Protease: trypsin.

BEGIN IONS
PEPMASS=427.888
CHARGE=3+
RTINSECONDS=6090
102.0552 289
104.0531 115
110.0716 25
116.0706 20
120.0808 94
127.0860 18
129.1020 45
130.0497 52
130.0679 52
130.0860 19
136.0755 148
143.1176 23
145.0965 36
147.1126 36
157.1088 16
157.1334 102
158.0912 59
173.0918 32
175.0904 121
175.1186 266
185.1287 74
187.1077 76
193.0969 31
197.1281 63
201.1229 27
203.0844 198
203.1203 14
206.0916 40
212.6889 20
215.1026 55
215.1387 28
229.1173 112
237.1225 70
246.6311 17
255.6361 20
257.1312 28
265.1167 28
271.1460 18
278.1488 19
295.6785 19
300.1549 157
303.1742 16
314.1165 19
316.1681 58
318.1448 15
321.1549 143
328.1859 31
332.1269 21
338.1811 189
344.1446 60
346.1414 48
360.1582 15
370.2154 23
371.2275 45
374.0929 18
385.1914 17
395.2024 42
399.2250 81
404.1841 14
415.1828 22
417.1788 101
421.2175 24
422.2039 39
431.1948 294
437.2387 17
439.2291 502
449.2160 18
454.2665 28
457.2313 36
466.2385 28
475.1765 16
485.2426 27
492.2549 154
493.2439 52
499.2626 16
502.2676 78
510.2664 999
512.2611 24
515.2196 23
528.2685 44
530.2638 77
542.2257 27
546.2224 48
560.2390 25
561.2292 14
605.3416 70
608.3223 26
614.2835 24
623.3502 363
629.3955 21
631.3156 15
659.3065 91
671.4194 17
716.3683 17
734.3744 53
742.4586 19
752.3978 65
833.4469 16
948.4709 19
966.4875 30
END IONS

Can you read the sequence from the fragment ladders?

In neutral form, the 3+ precursor at m/z 427.888 has a mass of 1280.642 Da.

y series, read from the C-terminus, starting from water plus a proton (19.018):
y1 175.1186: +156.1008 = R
y2 338.1811: +163.0625 = Y
y3 439.2291: +101.0480 = T
y4 510.2664: +71.0373 = A
y5 623.3502: +113.0838 = L/I
y6 752.3978: +129.0476 = E
y8 966.4875: +214.0897 = a gap that could be D + V
From the final y ion to the full peptide (MH+): 315.16 = a gap that this step does not resolve

Start at 1.007 (a proton) and follow the b series from the N-terminus:
b2 203.0844: +202.0771 = a gap that could be A + M, or D + S, or T + T
b3 316.1681: +113.0837 = L/I
b4 431.1948: +115.0267 = D
b5 530.2638: +99.0690 = V
b6 659.3065: +129.0427 = E

Sequence with mass gaps: [202.0771 Da]LDVELATYR. Read L as L or I.

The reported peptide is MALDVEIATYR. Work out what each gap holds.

202.0771 = MA (calculated 202.078)
Calculated mass 1280.643 Da; observed 1280.642 Da.

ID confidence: near certain
Peaks accounted for:
102.0552 → immonium E
104.0531 → immonium M
136.0755 → immonium Y
145.0965 → AT-28 internal
157.1088 → y(1)-18
157.1334 → AL-28 internal
158.0912 → y(1)-17
173.0918 → AT internal
175.0904 → a(2)
175.1186 → y(1)
185.1287 → AL internal
187.1077 → DV-28 internal
201.1229 → LD-28 internal
203.0844 → b(2)
215.1026 → DV internal
229.1173 → LD internal
237.1225 → TY-28 internal
246.6311 → y(4)-18(2+)
255.6361 → y(4)(2+)
265.1167 → TY internal
300.1549 → ALD internal
303.1742 → y(5)-18(2+)
316.1681 → b(3)
321.1549 → y(2)-17
328.1859 → LDV internal
338.1811 → y(2)
344.1446 → DVE internal
399.2250 → ALDV internal
421.2175 → y(3)-18
422.2039 → y(3)-17
431.1948 → b(4)
439.2291 → y(3)
457.2313 → LDVE internal
492.2549 → y(4)-18
493.2439 → y(4)-17
502.2676 → a(5)
510.2664 → y(4)
530.2638 → b(5)
605.3416 → y(5)-18
623.3502 → y(5)
659.3065 → b(6)
734.3744 → y(6)-18
752.3978 → y(6)
833.4469 → y(7)-18
948.4709 → y(8)-18
966.4875 → y(8)